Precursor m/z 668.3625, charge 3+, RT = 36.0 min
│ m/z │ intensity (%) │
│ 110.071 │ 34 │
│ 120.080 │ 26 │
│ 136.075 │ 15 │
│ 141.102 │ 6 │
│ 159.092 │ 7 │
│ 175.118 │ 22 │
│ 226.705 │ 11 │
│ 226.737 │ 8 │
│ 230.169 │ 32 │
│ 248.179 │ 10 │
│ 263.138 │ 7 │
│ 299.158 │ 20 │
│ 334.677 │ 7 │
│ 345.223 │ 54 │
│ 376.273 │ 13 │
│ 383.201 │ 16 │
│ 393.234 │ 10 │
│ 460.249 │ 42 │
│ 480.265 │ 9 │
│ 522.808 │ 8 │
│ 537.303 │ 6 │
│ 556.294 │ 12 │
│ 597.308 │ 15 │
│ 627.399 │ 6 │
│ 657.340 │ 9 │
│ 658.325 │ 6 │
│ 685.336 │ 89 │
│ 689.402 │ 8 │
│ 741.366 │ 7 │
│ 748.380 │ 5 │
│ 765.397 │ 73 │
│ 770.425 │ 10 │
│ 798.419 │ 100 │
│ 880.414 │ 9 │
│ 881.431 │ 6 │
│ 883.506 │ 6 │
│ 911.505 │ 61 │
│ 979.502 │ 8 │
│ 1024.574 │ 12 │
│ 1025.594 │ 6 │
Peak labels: y1+ at 175.118 | y3+ at 345.223 | y4+ at 460.249 | y5+ at 597.308 | y5++ at 299.158 | y6++ at 334.677 | y7+ at 765.397 | y7++ at 383.201 | y8+ at 880.414 | b1+ at 393.234 | b2+ at 556.294 | b3+ at 685.336 | b4+ at 798.419 | b5+ at 911.505 | a3+ at 657.340 | a4+ at 770.425 | a5+ at 883.506 | imm(H) at 110.071 | imm(Y) at 136.075 | intact tag at 230.169 | y8+ isotope at 881.431
ID: [TMT6plex]-YYEIILVDPAHN[Deamidated]AVR - secure, 99%
Monoisotopic mass: 2002.0727 Da; Error: -3.5 ppm; Matched intensity: 79%; Bonds covered: 12 of 14; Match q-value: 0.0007; Precursor neutral mass: 2002.066 Da; Order taken from the database: L6-V7, A13-V14

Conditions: The sample is from Arabidopsis thaliana. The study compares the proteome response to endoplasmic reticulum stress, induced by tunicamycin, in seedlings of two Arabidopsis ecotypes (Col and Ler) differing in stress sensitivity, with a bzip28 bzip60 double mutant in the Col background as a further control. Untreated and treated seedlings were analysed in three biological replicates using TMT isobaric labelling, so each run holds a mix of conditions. The protease used was trypsin. How were the spectra acquired? On Q Exactive, using HCD.